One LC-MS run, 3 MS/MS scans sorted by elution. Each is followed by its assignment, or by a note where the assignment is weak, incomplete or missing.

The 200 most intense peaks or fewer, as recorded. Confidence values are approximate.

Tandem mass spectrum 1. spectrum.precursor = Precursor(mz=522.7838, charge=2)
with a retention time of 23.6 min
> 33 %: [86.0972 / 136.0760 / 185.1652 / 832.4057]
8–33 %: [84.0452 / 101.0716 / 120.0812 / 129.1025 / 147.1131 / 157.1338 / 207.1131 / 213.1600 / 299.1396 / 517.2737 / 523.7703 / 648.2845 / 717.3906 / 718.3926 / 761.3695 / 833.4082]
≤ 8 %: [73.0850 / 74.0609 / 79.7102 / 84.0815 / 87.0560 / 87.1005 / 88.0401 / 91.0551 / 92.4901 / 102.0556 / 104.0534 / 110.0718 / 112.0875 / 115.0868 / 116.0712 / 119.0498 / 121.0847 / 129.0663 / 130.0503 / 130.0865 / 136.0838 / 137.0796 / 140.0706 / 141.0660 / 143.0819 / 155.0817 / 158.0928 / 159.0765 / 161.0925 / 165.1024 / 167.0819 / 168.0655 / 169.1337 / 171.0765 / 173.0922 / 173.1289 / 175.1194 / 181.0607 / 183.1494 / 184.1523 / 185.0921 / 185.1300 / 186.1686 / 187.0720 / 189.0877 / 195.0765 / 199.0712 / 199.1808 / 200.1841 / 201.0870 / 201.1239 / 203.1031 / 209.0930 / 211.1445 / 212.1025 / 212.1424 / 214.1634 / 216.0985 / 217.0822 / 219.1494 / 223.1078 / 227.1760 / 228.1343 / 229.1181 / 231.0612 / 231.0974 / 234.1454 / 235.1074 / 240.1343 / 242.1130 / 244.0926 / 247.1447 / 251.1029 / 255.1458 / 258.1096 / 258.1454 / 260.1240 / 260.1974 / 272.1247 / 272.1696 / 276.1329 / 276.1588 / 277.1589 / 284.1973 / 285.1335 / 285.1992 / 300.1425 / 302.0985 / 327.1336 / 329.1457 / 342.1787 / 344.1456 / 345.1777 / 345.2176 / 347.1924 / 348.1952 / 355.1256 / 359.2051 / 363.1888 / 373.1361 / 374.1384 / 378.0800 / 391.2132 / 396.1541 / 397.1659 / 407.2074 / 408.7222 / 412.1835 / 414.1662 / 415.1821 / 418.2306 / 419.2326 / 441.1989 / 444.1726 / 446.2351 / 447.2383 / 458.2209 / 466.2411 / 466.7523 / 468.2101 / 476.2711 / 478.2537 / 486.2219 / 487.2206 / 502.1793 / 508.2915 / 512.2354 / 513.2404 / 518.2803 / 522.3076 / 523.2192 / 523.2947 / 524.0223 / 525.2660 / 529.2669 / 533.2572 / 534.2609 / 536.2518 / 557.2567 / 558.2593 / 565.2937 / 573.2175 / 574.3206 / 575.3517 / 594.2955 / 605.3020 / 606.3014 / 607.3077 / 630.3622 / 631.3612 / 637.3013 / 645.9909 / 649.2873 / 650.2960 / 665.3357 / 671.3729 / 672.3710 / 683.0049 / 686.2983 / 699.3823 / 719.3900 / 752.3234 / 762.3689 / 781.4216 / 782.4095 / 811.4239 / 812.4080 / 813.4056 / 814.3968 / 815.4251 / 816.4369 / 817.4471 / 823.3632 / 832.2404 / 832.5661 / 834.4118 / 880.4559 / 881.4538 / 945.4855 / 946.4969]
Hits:
1. VIAIDDAAEK - firm
Modifications: none
Molecular formula: C45H77N11O17
Calculated mass: 1043.5499 Da
Precursor neutral mass: 1043.553 Da
Stretches of unproven order: none
Annotated peaks:
y1 147.1131
y2 276.1588
y3 347.1924
y4 418.2306
y5 533.2572
y6 648.2845
y7 761.3695
y8 832.4057
y9 945.4855
b2 213.1600
b3 284.1973
y1-18 129.1025
y1-17 130.0865
y2-18 258.1454
y8-18 814.3968
a2 185.1652
int(AA-28) 115.0868
int(AA) 143.0819
int(IA-28) 157.1338
int(DA-28) 159.0765
int(AE-28) 173.0922
int(IA) 185.1300
int(DA) 187.0720
int(AE) 201.0870
int(ID-28) 201.1239
int(ID) 229.1181
int(DD) 231.0612
int(DAA) 258.1096
int(AAE) 272.1247
int(DDA) 302.0985
int(IDD) 344.1456
int(DDAA) 373.1361
int(AIDD) 415.1821
imm. E-18 84.0452
imm. K-17 84.0815
imm. L/I 86.0972
imm. D 88.0401
imm. E 102.0556
imm. L/I iso1 87.1005
a2 iso1 186.1686
b2 iso1 214.1634
b3 iso1 285.1992
y3 iso1 348.1952
int(DDAA) iso1 374.1384
y4 iso1 419.2326
y5 iso1 534.2609
y6 iso1 649.2873
y6 iso2 650.2960
y7 iso1 762.3689
y8 iso1 833.4082
y8 iso2 834.4118
y9 iso1 946.4969

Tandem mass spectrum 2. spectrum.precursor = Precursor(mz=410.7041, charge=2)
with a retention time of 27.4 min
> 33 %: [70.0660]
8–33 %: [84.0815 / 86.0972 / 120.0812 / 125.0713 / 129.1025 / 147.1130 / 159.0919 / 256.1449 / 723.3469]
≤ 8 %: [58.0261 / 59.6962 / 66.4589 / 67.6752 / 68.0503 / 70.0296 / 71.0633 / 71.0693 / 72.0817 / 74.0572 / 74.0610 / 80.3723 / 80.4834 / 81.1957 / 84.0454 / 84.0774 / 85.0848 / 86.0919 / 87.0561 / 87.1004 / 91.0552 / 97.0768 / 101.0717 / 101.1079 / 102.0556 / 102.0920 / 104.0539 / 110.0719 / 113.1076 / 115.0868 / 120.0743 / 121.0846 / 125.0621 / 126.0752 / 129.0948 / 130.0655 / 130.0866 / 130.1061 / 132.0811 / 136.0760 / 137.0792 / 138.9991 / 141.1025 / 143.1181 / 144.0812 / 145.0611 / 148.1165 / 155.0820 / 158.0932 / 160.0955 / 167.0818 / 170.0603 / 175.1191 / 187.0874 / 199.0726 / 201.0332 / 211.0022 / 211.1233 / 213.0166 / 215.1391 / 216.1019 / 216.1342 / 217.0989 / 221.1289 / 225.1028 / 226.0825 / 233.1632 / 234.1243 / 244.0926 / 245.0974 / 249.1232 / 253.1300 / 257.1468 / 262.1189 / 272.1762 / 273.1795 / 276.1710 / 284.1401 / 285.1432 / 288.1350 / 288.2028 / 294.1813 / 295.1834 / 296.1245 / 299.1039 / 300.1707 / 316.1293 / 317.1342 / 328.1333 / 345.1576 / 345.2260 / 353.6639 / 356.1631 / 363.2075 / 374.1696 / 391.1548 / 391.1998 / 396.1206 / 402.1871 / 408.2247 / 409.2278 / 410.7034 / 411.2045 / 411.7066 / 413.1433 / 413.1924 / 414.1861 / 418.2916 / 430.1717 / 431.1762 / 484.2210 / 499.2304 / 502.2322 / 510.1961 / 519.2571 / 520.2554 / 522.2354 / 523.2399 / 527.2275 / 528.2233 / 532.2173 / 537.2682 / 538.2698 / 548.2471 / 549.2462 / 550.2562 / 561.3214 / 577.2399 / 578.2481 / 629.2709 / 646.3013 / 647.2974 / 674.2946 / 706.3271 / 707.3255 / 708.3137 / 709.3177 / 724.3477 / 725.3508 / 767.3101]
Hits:
1. PATC[Carbamidomethyl]PFK - fair
Precursor neutral mass: 819.394 Da
Annotated peaks:
y1 147.1130
y2 294.1813
y6 723.3469
b4 430.1717
b5 527.2275
b6 674.2946
y1-18 129.1025
y1-17 130.0866
y2-18 276.1710
y6-17 706.3271
y6-17(2+) 353.6639
a2 141.1025
a5 499.2304
a6 646.3013
prec-17(2+) 402.1871
prec(2+) 410.7034
imm. P 70.0660
imm. T 74.0610
imm. K-17 84.0815
imm. K 101.1079
imm. F 120.0812
imm. P iso1 71.0693
imm. K-17 iso1 85.0848
imm. F iso1 121.0846
y1-18 iso1 130.1061
y1 iso1 148.1165
y2 iso1 295.1834
prec(2+) iso1 411.2045
prec(2+) iso2 411.7066
b4 iso1 431.1762
y6-17 iso1 707.3255
y6 iso1 724.3477
y6 iso2 725.3508

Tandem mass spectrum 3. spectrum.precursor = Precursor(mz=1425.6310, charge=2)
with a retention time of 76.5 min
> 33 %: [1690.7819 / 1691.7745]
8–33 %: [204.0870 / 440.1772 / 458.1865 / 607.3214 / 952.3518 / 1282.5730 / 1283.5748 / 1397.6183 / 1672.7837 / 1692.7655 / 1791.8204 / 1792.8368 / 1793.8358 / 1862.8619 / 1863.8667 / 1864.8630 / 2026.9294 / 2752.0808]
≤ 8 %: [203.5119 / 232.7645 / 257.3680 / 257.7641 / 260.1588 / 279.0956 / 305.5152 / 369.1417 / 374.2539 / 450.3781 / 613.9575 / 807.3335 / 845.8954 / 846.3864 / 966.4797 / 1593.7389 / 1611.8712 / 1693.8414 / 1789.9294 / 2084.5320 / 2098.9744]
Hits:
1. ESSTAYDAYATPPVDSNDLMDEVFGR - good
Modifications: none
Molecular formula: C122H180N30O47S
Calculated mass: 2849.2338 Da
Precursor neutral mass: 2849.247 Da
Stretches of unproven order: E1-Y9, P13-V14, S16-D18, L19-D21, E22-R26
Annotated peaks:
y5 607.3214
y8 966.4797
y11 1282.5730
y12 1397.6183
y14 1593.7389
y15 1690.7819
y15(2+) 845.8954
y16 1791.8204
y17 1862.8619
y15-18 1672.7837
b5-18 458.1865
b8-18 807.3335
y11 iso1 1283.5748
y15 iso1 1691.7745
y15 iso2 1692.7655
y16 iso1 1792.8368
y16 iso2 1793.8358
y17 iso1 1863.8667
y17 iso2 1864.8630

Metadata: Apparently 1 µg total protein injected on a Q Exactive with a 12 cm column at room temperature; acetic acid may have been used in extraction. The enzyme used for digestion was trypsin. Ion dissociation was performed by HCD.